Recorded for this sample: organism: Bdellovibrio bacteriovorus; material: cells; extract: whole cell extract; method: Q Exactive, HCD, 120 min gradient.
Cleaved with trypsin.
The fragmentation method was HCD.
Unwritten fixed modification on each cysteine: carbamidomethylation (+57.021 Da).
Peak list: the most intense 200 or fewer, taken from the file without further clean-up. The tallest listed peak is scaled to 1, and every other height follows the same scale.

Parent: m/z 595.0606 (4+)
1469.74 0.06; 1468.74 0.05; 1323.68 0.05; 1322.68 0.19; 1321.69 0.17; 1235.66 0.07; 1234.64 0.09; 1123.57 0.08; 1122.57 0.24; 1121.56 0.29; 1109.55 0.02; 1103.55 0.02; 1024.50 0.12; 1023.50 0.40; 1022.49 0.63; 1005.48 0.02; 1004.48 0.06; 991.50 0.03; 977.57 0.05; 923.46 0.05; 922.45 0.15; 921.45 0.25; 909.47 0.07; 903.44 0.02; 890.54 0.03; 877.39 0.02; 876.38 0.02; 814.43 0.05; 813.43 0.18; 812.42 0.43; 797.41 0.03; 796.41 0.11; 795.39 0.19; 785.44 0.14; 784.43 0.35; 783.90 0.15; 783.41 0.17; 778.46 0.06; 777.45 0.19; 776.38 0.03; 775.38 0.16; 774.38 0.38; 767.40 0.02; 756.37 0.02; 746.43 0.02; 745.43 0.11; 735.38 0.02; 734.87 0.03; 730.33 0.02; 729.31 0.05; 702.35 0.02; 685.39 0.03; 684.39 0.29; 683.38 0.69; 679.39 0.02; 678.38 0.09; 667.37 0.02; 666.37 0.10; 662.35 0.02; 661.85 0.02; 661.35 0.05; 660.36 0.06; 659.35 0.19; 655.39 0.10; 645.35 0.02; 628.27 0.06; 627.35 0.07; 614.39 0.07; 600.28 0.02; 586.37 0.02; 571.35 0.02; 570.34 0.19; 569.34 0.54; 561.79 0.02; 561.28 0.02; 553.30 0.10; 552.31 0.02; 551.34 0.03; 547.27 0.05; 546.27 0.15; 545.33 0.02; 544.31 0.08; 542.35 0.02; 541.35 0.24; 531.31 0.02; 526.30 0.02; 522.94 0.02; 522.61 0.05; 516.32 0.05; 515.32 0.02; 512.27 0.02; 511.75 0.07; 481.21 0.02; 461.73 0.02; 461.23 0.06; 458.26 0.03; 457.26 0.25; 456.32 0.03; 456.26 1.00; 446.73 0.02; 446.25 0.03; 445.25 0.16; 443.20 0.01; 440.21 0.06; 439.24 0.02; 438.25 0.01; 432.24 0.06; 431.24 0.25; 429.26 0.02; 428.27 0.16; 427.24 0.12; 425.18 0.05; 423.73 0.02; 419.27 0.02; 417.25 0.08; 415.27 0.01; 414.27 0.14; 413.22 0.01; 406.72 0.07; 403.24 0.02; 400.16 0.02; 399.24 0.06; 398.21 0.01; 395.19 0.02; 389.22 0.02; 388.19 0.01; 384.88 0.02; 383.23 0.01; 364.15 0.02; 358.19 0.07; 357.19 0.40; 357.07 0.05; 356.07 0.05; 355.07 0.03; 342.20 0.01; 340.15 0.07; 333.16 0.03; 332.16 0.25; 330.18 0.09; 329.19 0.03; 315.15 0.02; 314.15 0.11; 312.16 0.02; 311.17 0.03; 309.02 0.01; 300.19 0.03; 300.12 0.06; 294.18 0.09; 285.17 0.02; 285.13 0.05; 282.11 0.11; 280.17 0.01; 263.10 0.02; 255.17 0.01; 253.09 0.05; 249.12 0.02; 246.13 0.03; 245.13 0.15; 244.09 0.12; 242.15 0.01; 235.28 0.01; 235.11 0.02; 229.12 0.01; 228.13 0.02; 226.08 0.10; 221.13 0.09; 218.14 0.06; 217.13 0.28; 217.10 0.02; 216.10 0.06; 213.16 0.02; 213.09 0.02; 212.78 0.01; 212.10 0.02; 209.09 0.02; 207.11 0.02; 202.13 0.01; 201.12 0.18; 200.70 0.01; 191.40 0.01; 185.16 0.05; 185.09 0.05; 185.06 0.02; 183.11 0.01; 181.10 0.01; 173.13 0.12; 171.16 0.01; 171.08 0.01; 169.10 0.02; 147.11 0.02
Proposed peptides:
- RAEVLNEPFSLVTFDIDHFK | 0.99
Error: +0.8 ppm; Intensity explained: 82%; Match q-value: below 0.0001; Source protein: diguanylate cyclase (B9G79_14755, A0A1Z3NB86); Protein's organism: Bdellovibrio bacteriovorus; Precursor neutral mass: 2376.213 Da; Order taken from the database: R1-E3
Assigned peaks:
147.11 y1
173.13 internal SL-CO
183.11 internal SL-H2O
185.16 internal VL-CO
201.12 internal SL
202.13 internal SL iso1
207.11 internal FS-CO
213.16 internal VL
216.10 internal NE-CO
217.10 internal FS-H2O
217.13 internal PF-CO
218.14 internal PF-CO iso1
221.13 internal TF-CO
226.08 internal NE-H2O
228.13 internal LN
229.12 internal EV
235.11 internal FS
244.09 internal NE
245.13 internal PF
246.13 internal PF iso1
249.12 internal TF
253.09 internal DH
263.10 internal FD
285.13 internal HF
285.17 b5(2+)
294.18 y2
300.19 internal SLV
314.15 internal PFS-H2O
315.15 internal PFS-H2O iso1
329.19 a3
330.18 y5(2+)
332.16 internal PFS
333.16 internal PFS iso1
342.20 b6(2+)
357.19 b3
358.19 b3 iso1
364.15 internal TFD
398.21 b7-NH3(2+)
400.16 internal DHF
406.72 b7(2+)
428.27 a4
431.24 y3
432.24 y3 iso1
438.25 b4-H2O
445.25 internal PFSL
446.25 internal PFSL iso1
446.73 b8-NH3(2+)
456.26 b4
457.26 b4 iso1
458.26 b4 iso2
461.23 y7(2+)
461.73 y7(2+) iso1
481.21 internal DIDH
511.75 y8(2+)
522.61 y13(3+)
522.94 y13(3+) iso1
541.35 a5
542.35 a5 iso1
544.31 internal PFSLV
546.27 y4
547.27 y4 iso1
551.34 b5-H2O
552.31 b5-NH3
561.28 y9(2+)
561.79 y9(2+) iso1
569.34 b5
570.34 b5 iso1
655.39 a6
659.35 y5
660.36 y5 iso1
661.35 y11(2+)
661.85 y11(2+) iso1
662.35 y11(2+) iso2
666.37 b6-NH3
667.37 b6-NH3 iso1
678.38 b12(2+)
683.38 b6
684.39 b6 iso1
685.39 b6 iso2
734.87 y12(2+)
756.37 y6-H2O
774.38 y6
775.38 y6 iso1
776.38 y6 iso2
783.41 y13(2+)
783.90 y13(2+) iso1
784.43 a7
785.44 a7 iso1
795.39 b7-NH3
812.42 b7
813.43 b7 iso1
814.43 b7 iso2
903.44 y7-H2O
909.47 b8
921.45 y7
922.45 y7 iso1
923.46 y7 iso2
1004.48 y8-H2O
1005.48 y8-H2O iso1
1022.49 y8
1023.50 y8 iso1
1024.50 y8 iso2
1103.55 y9-H2O
1121.56 y9
1122.57 y9 iso1
1123.57 y9 iso2
1234.64 y10
1321.69 y11
1322.68 y11 iso1
1323.68 y11 iso2
1468.74 y12
1469.74 y12 iso1
Further peaks fit a co-eluting peptide: DPSIVFAAIEK, 2+, precursor 595.33. Ions: b2 213.09, b3 300.12, b5 512.27, y5 531.31, y7 777.45, y8 890.54, y9 977.57